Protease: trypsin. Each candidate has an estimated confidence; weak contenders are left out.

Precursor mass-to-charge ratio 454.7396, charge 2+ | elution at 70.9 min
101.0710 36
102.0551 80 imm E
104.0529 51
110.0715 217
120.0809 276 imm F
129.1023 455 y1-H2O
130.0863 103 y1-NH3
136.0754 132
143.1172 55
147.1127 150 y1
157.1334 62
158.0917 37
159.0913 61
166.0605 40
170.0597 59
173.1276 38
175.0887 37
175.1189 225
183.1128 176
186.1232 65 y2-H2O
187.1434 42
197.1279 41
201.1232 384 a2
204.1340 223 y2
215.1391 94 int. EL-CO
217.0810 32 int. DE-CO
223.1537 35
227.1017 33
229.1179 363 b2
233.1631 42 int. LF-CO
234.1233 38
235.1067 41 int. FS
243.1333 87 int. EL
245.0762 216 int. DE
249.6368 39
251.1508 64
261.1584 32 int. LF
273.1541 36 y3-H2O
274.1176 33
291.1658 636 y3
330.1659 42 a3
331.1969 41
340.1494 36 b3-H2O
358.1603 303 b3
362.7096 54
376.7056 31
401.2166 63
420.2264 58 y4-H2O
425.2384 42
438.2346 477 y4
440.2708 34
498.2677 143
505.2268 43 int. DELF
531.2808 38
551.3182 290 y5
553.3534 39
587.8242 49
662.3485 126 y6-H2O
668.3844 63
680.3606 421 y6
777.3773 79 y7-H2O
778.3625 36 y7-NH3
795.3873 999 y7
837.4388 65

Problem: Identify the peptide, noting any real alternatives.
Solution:
* IDELFSGK (99%)

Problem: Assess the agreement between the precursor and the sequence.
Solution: The calculated m/z equals 454.7398; accordingly, the error equals -0.5 ppm.

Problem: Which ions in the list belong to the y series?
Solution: y1, y2, y3, y4, y5, y6 and y7.